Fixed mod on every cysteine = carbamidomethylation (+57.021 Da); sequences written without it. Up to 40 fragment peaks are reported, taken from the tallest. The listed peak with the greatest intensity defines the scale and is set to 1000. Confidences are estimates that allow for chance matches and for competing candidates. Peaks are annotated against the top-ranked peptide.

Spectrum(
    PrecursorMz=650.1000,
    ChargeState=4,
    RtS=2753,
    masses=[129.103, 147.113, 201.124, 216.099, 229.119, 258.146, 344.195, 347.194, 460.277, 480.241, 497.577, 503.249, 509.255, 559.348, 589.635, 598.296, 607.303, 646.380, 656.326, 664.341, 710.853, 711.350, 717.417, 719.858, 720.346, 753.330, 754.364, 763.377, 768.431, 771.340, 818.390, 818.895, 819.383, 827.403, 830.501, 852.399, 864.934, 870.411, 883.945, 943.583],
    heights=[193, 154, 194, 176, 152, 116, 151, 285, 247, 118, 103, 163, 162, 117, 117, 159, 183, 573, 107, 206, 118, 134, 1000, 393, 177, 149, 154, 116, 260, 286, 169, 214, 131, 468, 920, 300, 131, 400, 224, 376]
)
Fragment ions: {"147.113": "y1 +K", "347.194": "y3 +AE", "460.277": "y4 +I", "559.348": "y5 +V", "646.380": "y6 +S", "717.417": "y7 +A", "830.501": "y8 +L", "943.583": "y9 +L", "771.340": "b6", "870.411": "b7 +V", "607.303": "b11²⁺", "719.858": "b13²⁺ +PQ", "480.241": "b13³⁺", "763.377": "b14²⁺ +S", "509.255": "b14³⁺", "827.403": "b15²⁺ +Q", "883.945": "b16²⁺ +L", "589.635": "b16³⁺", "129.103": "y1-H2O", "258.146": "y2-H2O", "753.330": "b6-H2O", "852.399": "b7-H2O", "598.296": "b11-H2O²⁺", "710.853": "b13-H2O²⁺", "711.350": "b13-NH3²⁺", "754.364": "b14-H2O²⁺", "818.895": "b15-NH3²⁺", "216.099": "int(QS)", "344.195": "int(KSAG)"}
Ranking:
1) EQNRQDVKSAGPQSQLLASVIAEK selected as M+1 (0.90)
PTMs: none
From protein: Beta-adducin (ADD2, P35612)
Species: Homo sapiens
Measured neutral mass: 2596.371 Da (M+1 peak)

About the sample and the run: Material from Homo sapiens was analysed. Proteins were cut into peptides with trypsin. Fragment ions were generated by HCD.